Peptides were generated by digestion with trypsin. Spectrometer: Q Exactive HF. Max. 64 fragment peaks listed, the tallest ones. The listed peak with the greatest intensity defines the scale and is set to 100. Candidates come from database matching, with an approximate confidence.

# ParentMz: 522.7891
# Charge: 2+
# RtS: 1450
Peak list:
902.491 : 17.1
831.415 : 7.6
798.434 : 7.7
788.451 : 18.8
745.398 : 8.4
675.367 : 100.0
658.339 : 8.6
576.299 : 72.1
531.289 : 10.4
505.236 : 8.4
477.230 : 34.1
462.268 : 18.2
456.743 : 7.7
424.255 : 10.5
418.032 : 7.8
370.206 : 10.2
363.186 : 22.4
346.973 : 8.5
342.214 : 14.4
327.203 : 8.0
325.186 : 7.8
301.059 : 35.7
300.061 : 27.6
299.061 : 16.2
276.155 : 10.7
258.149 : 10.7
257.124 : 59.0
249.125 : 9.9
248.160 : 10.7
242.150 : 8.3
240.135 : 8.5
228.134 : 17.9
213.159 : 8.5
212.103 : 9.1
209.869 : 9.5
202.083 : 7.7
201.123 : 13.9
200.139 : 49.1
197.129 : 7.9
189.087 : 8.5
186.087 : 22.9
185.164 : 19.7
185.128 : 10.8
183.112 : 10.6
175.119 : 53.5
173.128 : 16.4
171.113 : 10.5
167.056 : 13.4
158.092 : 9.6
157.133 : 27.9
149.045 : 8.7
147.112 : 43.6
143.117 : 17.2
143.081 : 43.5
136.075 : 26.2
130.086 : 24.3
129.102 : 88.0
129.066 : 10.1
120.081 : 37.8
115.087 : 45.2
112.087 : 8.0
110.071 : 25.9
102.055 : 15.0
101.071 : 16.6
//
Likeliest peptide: AANIVVNSEK
Assignment confidence: 99%
Monoisotopic mass: 1043.5611 Da | Bond coverage: 8 of 9 | Precursor neutral mass: 1043.564 Da | Residues whose order the peaks leave open: none
Assigned peaks: 675.367 y6, 129.102 y1-18, 576.299 y5, 257.124 b3, 115.087 a2, 147.112 y1, 143.081 b2, 477.230 y4, 130.086 y1-17, 363.186 y3, 788.451 y7, 902.491 y8, 102.055 immonium E, 342.214 a4, 276.155 y2, 370.206 b4, 658.339 y6-17, 327.203 internal-NIV